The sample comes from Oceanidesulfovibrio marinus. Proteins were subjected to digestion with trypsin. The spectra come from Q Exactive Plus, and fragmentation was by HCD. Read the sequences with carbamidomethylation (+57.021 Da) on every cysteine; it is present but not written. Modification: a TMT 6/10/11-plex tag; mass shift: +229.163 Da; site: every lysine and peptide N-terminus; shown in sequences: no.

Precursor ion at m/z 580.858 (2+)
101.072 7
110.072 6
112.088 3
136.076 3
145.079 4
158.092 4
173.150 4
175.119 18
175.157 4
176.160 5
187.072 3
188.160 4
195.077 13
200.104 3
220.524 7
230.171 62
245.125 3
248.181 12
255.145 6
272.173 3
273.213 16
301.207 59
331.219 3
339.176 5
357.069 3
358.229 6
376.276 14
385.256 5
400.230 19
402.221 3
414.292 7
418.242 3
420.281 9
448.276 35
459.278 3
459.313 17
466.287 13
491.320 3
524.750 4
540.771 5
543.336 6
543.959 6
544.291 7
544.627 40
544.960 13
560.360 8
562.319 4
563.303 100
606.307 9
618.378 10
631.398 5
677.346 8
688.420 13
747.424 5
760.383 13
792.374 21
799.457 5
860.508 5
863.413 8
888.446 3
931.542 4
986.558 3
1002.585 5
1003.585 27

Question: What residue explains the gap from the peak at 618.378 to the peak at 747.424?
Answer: The gap amounts to 129.046; the matching residue is glutamate (E) at residue mass 129.043.

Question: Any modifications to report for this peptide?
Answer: Negative.

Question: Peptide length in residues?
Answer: It contains 7 residues.

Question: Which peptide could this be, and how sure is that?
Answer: ALEGGQK
Estimated confidence: 0.95
Lower-ranked matches: none close

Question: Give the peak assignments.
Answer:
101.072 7 immonium Q
110.072 6 none
112.088 3 none
136.076 3 none
145.079 4 none
158.092 4 none
173.150 4 none
175.119 18 none
175.157 4 none
176.160 5 none
187.072 3 none
188.160 4 none
195.077 13 none
200.104 3 none
220.524 7 none
230.171 62 cleaved tag
245.125 3 none
248.181 12 none
255.145 6 none
272.173 3 none
273.213 16 a1
301.207 59 b1
331.219 3 none
339.176 5 none
357.069 3 none
358.229 6 none
376.276 14 y1
385.256 5 none
400.230 19 none
402.221 3 none
414.292 7 b2
418.242 3 none
420.281 9 none
448.276 35 none
459.278 3 none
459.313 17 none
466.287 13 none
491.320 3 none
524.750 4 none
540.771 5 none
543.336 6 b3
543.959 6 none
544.291 7 none
544.627 40 none
544.960 13 none
560.360 8 none
562.319 4 none
563.303 100 none
606.307 9 none
618.378 10 y4
631.398 5 none
677.346 8 none
688.420 13 none
747.424 5 y5
760.383 13 none
792.374 21 none
799.457 5 none
860.508 5 y6
863.413 8 none
888.446 3 none
931.542 4 none
986.558 3 none
1002.585 5 none
1003.585 27 none

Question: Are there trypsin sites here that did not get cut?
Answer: No, none.

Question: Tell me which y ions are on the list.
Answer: y1, y4, y5 and y6.

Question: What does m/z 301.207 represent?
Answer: The ion b1 gives the peak at m/z 301.207; it corresponds to the first residue (A), charge 1+.